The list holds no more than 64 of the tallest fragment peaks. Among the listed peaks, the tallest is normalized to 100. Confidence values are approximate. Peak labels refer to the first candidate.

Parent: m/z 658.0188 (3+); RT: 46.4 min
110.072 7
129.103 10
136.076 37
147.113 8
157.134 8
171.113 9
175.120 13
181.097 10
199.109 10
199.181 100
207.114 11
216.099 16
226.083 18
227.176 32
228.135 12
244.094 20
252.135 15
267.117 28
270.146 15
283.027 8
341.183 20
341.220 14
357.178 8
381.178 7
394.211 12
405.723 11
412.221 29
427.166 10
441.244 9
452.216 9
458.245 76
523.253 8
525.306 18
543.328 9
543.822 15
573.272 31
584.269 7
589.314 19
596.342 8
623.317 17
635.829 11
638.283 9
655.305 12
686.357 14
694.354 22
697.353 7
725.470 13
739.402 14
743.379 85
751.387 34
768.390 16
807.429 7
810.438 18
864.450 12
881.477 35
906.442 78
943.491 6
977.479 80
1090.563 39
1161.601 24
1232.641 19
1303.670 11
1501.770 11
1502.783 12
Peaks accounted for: 227.176 -> b2; 341.220 -> b3; 739.402 -> b7; 810.438 -> b8; 881.477 -> b9; 807.429 -> y16-H2O^2+; 864.450 -> b9-NH3; 199.181 -> a2; 252.135 -> int PTA-H2O; 270.146 -> int PTA; 341.183 -> int PTAA; 357.178 -> int INE; 412.221 -> int PTAAA; 525.306 -> int PTAAAI; 136.076 -> immonium Y
Sequence: IINEPTAAAIAYGLDRRGA
Confidence in the match: probable
Mods: none | Chemical formula: C86H142N26O27 | Theoretical neutral mass: 1971.0538 Da | Precursor error: -9.7 ppm | Explained intensity: 29% | Species: Homo sapiens

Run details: Taxon: Homo sapiens. The technique used to fragment the peptides was HCD.